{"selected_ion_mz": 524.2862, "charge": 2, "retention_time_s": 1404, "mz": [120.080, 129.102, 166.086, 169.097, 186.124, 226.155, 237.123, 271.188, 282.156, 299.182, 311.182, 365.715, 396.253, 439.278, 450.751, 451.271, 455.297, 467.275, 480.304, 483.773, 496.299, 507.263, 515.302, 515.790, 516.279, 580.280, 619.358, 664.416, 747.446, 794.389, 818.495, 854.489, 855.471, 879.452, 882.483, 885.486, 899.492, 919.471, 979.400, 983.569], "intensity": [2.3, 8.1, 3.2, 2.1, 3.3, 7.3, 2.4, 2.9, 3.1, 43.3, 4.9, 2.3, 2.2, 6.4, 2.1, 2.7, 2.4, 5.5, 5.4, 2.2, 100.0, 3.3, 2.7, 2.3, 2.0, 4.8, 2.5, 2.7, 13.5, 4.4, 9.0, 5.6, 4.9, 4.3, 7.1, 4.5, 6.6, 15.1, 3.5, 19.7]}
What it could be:
#1 KPNKPVM[Oxidation]AF: probable
Modified residues: oxidation on M7; Molecular formula: C48H78N12O12S; Intensity explained: 22%; Bonds covered: 6 of 8; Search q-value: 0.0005; Species: Homo sapiens; Order not shown by the fragments: N3-K4, P5-V6
Labelled peaks: y1+ +F (166.086); y2+ +A (237.123); y5+ +PVM[Oxidation] (580.280); y8+ +PNK (919.471); b2+ +KP (226.155); b6+ (664.416); b8+ +M[Oxidation]A (882.483); y5-CH4SO+ (516.279); y8-CH4SO+ (855.471); b4-NH3+ (451.271); b7-CH4SO+ (747.446); a8+ (854.489); imm. F (120.080)

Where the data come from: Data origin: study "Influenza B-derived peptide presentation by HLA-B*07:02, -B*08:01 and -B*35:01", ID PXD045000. The origin of the sample is Homo sapiens. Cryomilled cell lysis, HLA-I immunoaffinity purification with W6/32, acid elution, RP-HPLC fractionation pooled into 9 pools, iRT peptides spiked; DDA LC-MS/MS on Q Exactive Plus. Note that the peptides were measured with no protease digestion.